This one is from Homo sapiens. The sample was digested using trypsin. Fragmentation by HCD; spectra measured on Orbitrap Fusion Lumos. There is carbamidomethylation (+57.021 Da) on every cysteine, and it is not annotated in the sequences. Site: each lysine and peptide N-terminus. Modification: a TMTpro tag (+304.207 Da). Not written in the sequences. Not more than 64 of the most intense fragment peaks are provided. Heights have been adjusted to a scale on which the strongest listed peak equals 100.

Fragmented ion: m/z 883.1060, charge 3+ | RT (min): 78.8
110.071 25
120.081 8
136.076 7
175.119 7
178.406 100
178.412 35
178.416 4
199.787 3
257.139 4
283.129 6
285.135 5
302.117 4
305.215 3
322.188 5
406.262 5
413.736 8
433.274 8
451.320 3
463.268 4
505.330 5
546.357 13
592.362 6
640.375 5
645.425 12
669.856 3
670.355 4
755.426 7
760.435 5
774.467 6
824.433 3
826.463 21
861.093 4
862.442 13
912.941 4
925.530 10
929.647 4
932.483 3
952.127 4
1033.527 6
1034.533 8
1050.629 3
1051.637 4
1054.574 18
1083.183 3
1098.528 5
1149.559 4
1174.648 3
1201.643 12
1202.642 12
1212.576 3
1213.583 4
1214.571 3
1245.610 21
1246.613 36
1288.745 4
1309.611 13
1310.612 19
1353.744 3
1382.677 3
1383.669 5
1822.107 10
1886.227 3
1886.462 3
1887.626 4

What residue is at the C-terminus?
Arginine, symbol R.

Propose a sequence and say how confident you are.
1) TVSYAVEFHPDTGDIIM[+15.9949]EFR - near certain, 99%

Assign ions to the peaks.
110.071 imm(H), 826.463 b5, 1245.610 y11-CH4SO, 1310.612 y11 13C, 1054.574 b7, 1309.611 y11, 1202.642 b8 13C, 1201.643 b8, 925.530 b6, 1034.533 y9-CH4SO 13C, 120.081 imm(F), 755.426 b4, 136.076 imm(Y), 175.119 y1, 592.362 b3, 1033.527 y9-CH4SO, 406.262 b1, 322.188 y2, 505.330 b2, 760.435 y6-CH4SO, 670.355 b9^2 13C, 824.433 y6, 669.856 b9^2, 932.483 y8-CH4SO, 305.215 whole tag, 1382.677 y12-CH4SO

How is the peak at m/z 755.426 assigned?
m/z 755.426 is labelled b4, which refers to the first 4 residues (TVSY), charge 1+.